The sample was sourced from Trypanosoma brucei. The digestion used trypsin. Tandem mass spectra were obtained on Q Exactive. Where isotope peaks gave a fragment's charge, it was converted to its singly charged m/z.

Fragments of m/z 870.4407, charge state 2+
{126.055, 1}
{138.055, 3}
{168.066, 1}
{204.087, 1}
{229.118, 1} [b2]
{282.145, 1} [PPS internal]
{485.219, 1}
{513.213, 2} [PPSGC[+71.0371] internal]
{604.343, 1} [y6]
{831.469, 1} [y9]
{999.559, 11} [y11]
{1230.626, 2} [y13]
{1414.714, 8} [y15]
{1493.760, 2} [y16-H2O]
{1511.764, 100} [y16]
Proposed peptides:
#1 VEPPSGC[+71.0371]PAGAVGGTLTR - 40%
Measured neutral mass: 1738.867 Da